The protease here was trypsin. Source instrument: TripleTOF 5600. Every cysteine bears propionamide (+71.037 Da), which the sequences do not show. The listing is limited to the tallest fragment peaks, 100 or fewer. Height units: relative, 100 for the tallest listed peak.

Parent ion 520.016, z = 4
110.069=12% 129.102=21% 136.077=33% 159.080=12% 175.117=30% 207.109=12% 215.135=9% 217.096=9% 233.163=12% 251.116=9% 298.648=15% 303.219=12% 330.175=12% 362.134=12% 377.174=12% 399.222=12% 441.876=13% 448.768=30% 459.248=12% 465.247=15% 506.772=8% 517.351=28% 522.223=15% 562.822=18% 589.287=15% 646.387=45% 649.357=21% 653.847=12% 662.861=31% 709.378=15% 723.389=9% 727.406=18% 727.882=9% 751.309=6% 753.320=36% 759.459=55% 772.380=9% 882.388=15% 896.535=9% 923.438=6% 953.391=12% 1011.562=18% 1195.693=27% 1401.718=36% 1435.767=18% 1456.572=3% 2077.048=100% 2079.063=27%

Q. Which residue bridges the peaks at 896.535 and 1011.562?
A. Difference 115.027, in line with aspartate (D) (residue mass 115.027).

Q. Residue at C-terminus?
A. R, that is, arginine.

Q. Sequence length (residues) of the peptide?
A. 17 residues.

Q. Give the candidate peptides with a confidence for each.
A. MKNSYEEALDHLETLKR, firm

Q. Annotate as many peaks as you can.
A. {"y1": 175.117, "y2": 303.219, "y4": 517.351, "y5": 646.387, "y6": 759.459, "y7": 896.535, "y7(2+)": 448.768, "y8": 1011.562, "y9(2+)": 562.822, "y10": 1195.693, "y11(2+)": 662.861, "b6": 753.320, "b8": 953.391, "y11-H2O(2+)": 653.847, "y12-H2O": 1435.767, "int KNS": 330.175, "Imm-H": 110.069, "Imm-Y": 136.077}

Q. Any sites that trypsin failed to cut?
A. n = 2; after K2 and K16.

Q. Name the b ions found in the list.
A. b6 and b8.